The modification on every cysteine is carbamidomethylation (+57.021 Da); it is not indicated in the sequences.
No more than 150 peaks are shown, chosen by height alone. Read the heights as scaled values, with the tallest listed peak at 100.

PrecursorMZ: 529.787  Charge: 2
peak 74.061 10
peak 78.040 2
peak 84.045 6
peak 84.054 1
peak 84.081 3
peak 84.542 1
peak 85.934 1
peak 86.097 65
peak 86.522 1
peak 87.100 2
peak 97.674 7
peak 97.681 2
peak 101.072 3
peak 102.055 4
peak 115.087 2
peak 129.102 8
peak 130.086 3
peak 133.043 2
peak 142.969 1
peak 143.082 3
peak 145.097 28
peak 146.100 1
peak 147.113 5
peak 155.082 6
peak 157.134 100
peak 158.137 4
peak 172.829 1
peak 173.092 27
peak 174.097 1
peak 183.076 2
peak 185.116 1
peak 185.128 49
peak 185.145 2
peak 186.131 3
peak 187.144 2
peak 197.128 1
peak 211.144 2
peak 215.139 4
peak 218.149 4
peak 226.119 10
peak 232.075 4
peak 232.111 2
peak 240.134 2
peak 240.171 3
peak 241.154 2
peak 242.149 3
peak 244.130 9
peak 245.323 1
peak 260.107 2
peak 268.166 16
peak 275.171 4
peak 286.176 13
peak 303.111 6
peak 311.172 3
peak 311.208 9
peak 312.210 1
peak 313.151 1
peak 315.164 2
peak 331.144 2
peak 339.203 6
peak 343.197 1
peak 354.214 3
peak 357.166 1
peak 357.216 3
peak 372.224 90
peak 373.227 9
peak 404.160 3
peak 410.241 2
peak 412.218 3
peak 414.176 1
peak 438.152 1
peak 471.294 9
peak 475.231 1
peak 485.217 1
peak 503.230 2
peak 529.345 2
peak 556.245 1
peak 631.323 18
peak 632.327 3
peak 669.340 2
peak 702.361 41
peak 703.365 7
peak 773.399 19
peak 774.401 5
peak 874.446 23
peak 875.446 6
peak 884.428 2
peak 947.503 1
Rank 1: ALTAACVPGAK
Probability: 99%
Modified residues: only the fixed ones | Monoisotopic mass: 1057.5590 Da | Intensity explained: 88% | Backbone bonds with an ion: 9 of 10 | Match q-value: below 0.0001 | Species: Leishmania tarentolae | Precursor neutral mass: 1057.559 Da | Residues the ladder does not order: A1-L2
Assignments:
- 147.113: y1
- 218.149: y2
- 275.171: y3
- 372.224: y4
- 471.294: y5
- 631.323: y6
- 702.361: y7
- 773.399: y8
- 874.446: y9
- 185.128: b2
- 286.176: b3
- 357.216: b4
- 129.102: y1-H2O
- 130.086: y1-NH3
- 354.214: y4-H2O
- 268.166: b3-H2O
- 339.203: b4-H2O
- 410.241: b5-H2O
- 669.340: b7-H2O
- 157.134: a2
- 115.087: int(AA-CO)
- 143.082: int(AA)
- 145.097: int(TA-CO)
- 155.082: int(PG)
- 173.092: int(TA)
- 187.144: int(LT-CO)
- 197.128: int(VP)
- 215.139: int(LT)
- 226.119: int(PGA)
- 232.075: int(AC)
- 232.111: int(CV-CO)
- 244.130: int(TAA)
- 260.107: int(CV)
- 303.111: int(AAC)
- 331.144: int(ACV)
- 404.160: int(TAAC)
- 74.061: immonium T
- 84.081: immonium K-NH3
- 86.097: immonium L/I
- 133.043: immonium C(cam)
- 87.100: immonium L/I isotope
- 146.100: int(TA-CO) isotope
- 158.137: a2 isotope
- 174.097: int(TA) isotope
- 186.131: b2 isotope
- 373.227: y4 isotope
- 632.327: y6 isotope
- 703.365: y7 isotope
- 774.401: y8 isotope
- 875.446: y9 isotope

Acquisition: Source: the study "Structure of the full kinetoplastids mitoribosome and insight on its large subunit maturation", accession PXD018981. Organisms in this study: Leishmania tarentolae and Trypanosoma cruzi cruzi. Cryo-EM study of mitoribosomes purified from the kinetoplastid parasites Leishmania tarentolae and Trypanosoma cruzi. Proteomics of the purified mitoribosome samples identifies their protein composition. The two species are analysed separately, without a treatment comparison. Protease used: trypsin. The measurements used Q Exactive as the mass spectrometer and HCD for fragmentation.